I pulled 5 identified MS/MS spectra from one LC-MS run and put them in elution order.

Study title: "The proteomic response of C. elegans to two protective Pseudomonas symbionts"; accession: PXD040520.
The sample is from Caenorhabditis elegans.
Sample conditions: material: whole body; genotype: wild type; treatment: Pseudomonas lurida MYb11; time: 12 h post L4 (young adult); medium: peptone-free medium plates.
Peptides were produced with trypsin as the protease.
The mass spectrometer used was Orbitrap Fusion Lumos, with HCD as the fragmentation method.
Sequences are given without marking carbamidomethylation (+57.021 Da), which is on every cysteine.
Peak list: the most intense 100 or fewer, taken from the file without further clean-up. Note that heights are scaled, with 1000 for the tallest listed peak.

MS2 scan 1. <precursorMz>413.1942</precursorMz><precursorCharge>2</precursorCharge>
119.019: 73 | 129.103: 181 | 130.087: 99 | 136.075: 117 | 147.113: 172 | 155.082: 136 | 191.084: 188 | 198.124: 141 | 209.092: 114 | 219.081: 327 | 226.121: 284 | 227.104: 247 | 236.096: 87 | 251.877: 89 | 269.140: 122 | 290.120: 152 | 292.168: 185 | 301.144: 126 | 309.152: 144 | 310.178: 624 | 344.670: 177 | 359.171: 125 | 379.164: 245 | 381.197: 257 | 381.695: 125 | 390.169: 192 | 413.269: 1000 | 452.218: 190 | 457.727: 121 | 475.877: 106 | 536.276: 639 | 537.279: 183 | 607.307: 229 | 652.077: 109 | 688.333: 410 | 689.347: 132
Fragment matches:
147.113	y1+
310.178	y2+
536.276	y4+
607.307	y5+
219.081	b2+
290.120	b3+
129.103	y1-H2O+
130.087	y1-NH3+
292.168	y2-H2O+
155.082	b2-CH4SO+
226.121	b3-CH4SO+
452.218	b5-CH4SO+
191.084	a2+
381.197	prec-CH4SO++
390.169	int PEY
136.075	immonium Y
381.695	prec-CH4SO++ M+1
537.279	y4+ M+1
Match: M[Oxidation]AAPEYK (prob. 0.95)
Elemental formula: C36H56N8O12S | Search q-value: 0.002

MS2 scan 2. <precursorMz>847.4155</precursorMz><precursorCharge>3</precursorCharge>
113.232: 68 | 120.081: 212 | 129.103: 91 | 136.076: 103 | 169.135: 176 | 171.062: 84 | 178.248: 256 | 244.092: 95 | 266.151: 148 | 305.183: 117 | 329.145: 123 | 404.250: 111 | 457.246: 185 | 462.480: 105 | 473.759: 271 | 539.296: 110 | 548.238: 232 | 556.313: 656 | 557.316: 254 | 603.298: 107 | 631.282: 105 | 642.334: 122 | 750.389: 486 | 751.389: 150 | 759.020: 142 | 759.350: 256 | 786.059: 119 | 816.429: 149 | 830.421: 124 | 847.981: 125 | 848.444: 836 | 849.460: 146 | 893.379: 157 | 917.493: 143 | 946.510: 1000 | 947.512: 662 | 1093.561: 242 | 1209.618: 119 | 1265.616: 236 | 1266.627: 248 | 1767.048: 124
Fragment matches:
305.183	y3+
404.250	y4+
750.389	y7+
849.460	y8+
946.510	y9+
473.759	y9++
1093.561	y10+
1265.616	y12+
457.246	b4+
556.313	b5+
816.429	b7+
917.493	b8+
129.103	y1-H2O+
539.296	b5-NH3+
329.145	int NVD
548.238	int PYTAD
642.334	int PVSMQV
120.081	immonium F
136.076	immonium Y
557.316	b5+ M+1
751.389	y7+ M+1
947.512	y9+ M+1
1266.627	y12+ M+1
Match: KNVDVPYTADTAGDFPVSMQVSAK (prob. 0.90)
Elemental formula: C111H174N28O38S | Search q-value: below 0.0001

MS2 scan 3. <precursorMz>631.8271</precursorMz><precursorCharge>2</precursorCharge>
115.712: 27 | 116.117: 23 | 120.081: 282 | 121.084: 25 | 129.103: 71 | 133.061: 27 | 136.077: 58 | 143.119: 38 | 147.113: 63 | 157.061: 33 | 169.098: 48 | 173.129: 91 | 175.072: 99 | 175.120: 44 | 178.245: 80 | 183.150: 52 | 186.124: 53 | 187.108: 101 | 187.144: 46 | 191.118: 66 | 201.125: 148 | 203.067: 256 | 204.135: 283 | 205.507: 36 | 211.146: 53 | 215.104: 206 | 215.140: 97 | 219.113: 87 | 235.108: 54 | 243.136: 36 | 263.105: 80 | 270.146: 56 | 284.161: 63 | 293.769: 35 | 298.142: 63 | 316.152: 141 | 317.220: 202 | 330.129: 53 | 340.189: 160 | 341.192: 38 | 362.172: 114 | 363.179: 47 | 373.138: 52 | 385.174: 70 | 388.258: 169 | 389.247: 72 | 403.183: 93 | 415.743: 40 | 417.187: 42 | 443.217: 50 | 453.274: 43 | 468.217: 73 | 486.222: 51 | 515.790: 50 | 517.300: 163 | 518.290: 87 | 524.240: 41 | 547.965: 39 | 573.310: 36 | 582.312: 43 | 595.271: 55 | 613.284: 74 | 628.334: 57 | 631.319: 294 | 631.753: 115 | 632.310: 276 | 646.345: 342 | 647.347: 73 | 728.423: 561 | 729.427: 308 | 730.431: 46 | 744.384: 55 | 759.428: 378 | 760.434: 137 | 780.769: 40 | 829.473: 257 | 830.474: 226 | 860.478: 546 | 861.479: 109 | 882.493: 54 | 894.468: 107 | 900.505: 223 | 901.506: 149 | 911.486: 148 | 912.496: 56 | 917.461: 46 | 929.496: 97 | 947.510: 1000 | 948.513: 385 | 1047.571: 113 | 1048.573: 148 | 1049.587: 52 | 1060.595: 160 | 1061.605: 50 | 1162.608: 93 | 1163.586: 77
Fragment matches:
147.113	y1+
204.135	y2+
317.220	y3+
388.258	y4+
517.300	y5+
646.345	y6+
759.428	y7+
860.478	y8+
947.510	y9+
1060.595	y10+
203.067	b2+
316.152	b3+
403.183	b4+
129.103	y1-H2O+
186.124	y2-H2O+
187.108	y2-NH3+
628.334	y6-H2O+
929.496	y9-H2O+
298.142	b3-H2O+
385.174	b4-H2O+
486.222	b5-H2O+
175.072	a2+
173.129	int IS-CO
187.144	int TL-CO
201.125	int IS
215.140	int TL
243.136	int LE
330.129	int EEA
443.217	int LEEA
647.347	y6+ M+1
760.434	y7+ M+1
861.479	y8+ M+1
948.513	y9+ M+1
1061.605	y10+ M+1
Match: SDISTLEEALGK (prob. 0.99)
Elemental formula: C53H91N13O22 | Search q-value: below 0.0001
Probable co-eluting peptide: VDFATPLEIEK/2 at m/z 631.34, with b2+ 215.104, b3+ 362.172, y6+ 728.423, y7+ 829.473, y8+ 900.505, y9+ 1047.571, y10+ 1162.608

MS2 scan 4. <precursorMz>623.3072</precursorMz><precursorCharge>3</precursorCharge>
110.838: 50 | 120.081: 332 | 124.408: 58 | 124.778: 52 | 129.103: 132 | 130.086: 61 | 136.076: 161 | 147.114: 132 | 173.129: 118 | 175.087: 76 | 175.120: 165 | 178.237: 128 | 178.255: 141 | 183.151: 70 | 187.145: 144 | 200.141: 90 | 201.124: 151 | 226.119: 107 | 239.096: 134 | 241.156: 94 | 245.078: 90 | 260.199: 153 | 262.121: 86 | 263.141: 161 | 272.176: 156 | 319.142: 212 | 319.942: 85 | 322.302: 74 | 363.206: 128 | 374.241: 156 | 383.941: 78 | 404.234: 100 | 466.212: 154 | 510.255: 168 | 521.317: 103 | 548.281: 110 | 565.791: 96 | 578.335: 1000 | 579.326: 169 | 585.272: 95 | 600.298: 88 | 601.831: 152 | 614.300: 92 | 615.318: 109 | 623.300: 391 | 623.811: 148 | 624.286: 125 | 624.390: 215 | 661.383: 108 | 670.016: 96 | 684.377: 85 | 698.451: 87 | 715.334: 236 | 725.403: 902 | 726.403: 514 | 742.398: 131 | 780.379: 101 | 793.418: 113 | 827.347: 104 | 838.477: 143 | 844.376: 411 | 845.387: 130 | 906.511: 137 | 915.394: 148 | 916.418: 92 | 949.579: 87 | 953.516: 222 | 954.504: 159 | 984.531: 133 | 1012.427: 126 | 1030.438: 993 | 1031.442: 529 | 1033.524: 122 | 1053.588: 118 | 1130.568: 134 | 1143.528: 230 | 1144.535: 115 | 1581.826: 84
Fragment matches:
147.114	y1+
260.199	y2+
374.241	y3+
521.317	y4+
578.335	y5+
725.403	y6+
363.206	y6++
838.477	y7+
953.516	y8+
600.298	b5+
715.334	b6+
844.376	b7+
1030.438	b9+
1143.528	b10+
129.103	y1-H2O+
130.086	y1-NH3+
226.119	b2-NH3+
827.347	b7-NH3+
1012.427	b9-H2O+
245.078	int ED
262.121	int FN
319.142	int GFN
466.212	int FGFN
120.081	immonium F
726.403	y6+ M+1
1031.442	b9+ M+1
1144.535	b10+ M+1
Match: KNVEEDEADLFGFNIK (prob. 0.99)
Elemental formula: C83H126N20O29 | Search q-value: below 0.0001

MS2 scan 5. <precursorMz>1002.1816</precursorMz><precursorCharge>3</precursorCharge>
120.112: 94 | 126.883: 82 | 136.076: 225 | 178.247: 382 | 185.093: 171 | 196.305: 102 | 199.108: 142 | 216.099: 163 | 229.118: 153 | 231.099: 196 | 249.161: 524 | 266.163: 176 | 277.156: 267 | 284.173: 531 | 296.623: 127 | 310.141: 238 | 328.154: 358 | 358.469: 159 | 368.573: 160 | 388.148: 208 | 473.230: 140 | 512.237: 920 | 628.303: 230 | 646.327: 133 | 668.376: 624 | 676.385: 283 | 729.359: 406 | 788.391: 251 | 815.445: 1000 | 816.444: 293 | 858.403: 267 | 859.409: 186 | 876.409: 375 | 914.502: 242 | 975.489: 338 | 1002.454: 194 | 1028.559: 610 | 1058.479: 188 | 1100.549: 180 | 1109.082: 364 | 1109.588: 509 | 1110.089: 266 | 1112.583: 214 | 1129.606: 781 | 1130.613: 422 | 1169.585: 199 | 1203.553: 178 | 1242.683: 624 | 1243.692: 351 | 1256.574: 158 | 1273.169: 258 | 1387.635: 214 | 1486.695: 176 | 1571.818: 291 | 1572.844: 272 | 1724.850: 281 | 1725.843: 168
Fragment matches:
284.173	y2+
668.376	y6+
815.445	y7+
914.502	y8+
1028.559	y9+
1129.606	y10+
1242.683	y11+
1109.082	y21++
277.156	b2+
788.391	b7+
266.163	y2-H2O+
1112.583	y10-NH3+
249.161	a2+
185.093	int PS
199.108	int PT
216.099	int TN
229.118	int EV
231.099	int TE
310.141	int PTE-H2O
328.154	int PTE
512.237	int PSPTE
136.076	immonium Y
816.444	y7+ M+1
1109.588	y21++ M+1
1110.089	y21++ M+2
1130.613	y10+ M+1
1243.692	y11+ M+1
Match: IYPSPTEPGTFGSVTEVLTNVFGVEVHK (prob. 0.90)
Elemental formula: C138H210N32O43 | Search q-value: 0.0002